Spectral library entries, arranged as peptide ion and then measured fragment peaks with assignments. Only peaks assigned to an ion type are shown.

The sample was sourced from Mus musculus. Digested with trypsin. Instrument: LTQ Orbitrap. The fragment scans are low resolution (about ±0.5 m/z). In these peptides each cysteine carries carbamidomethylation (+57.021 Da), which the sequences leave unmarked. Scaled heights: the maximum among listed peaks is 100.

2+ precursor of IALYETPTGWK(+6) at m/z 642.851
298.12 13 b3
433.23 14 a4
461.08 34 b4
550.72 42 y9^2
594.10 31 y5
633.67 100 p-18^2
673.23 11 b6-18
691.16 7 b6
695.33 45 y6
696.19 4 y6+i
806.25 13 y7-18
824.22 90 y7
987.35 84 y8
1100.45 52 y9
1132.38 8 b10
Estimated confidence: very strong, 99%

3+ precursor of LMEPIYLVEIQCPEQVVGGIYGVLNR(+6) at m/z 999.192
584.28 8 b5
727.41 20 y6
747.11 21 b6
754.22 15 y14^2
833.98 73 y15^2
860.39 19 b7
889.05 8 y16-18^2
897.94 97 y16^2
954.42 100 y9
955.32 30 y9+i
959.37 35 b8
971.69 8 b16^2
1019.39 48 y18^2
1021.52 8 b17^2
1053.57 13 y10
1068.61 42 y19^2
1088.35 27 b9
1135.26 34 b20^2
1201.46 59 b10
1202.29 15 b10+i
1216.53 18 b21^2
1245.29 13 b22^2
1294.87 13 b23^2
1329.47 73 b11
1330.49 18 b11+i
1351.35 30 b24^2
1489.57 14 b12
Estimated confidence: very strong, 99%

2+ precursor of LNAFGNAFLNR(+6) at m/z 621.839
228.15 12 b2
299.18 13 b3
391.24 6 y3-17
408.41 7 y3
555.42 17 y4
609.27 17 y5-17
612.79 100 p-18^2
740.32 10 y6
797.33 50 y7
944.53 34 y8
1015.49 28 y9
1016.68 3 y9+i
Estimated confidence: very strong, 99%